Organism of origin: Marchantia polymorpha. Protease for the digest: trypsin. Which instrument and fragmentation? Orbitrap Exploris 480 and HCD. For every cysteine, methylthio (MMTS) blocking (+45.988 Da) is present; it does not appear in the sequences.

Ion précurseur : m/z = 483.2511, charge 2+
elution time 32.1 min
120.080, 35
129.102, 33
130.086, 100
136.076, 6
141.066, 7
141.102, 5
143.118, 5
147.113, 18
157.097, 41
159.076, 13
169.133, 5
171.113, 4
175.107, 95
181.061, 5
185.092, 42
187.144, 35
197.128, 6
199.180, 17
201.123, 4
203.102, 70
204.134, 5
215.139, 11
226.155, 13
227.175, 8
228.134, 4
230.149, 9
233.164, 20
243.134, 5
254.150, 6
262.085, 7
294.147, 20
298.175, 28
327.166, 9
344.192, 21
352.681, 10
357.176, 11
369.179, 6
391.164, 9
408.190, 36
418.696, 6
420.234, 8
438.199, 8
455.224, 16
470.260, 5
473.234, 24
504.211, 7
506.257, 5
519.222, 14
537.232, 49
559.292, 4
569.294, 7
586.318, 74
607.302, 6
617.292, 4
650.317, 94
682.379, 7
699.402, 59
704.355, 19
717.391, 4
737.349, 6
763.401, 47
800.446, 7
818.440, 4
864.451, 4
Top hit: TTILENM(ox)K, firm
Mods: oxidation on M7; Chemical formula: C40H72N10O15S; Bond coverage: 7 of 7; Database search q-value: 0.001; Neutral mass: 964.488 Da
Fragment ions:
147.113	y1
294.147	y2
408.190	y3
537.232	y4
650.317	y5
763.401	y6
864.451	y7
203.102	b2
129.102	y1-H2O
130.086	y1-NH3
230.149	y2-CH4SO
344.192	y3-CH4SO
391.164	y3-NH3
473.234	y4-CH4SO
519.222	y4-H2O
586.318	y5-CH4SO
699.402	y6-CH4SO
800.446	y7-CH4SO
185.092	b2-H2O
298.175	b3-H2O
175.107	a2
187.144	int(TI-CO)
197.128	int(TI-H2O)
199.180	int(IL-CO)
215.139	int(TI)
227.175	int(IL)
243.134	int(LE)
262.085	int(NM(ox))
357.176	int(LEN)
470.260	int(ILEN)
504.211	int(LENM(ox))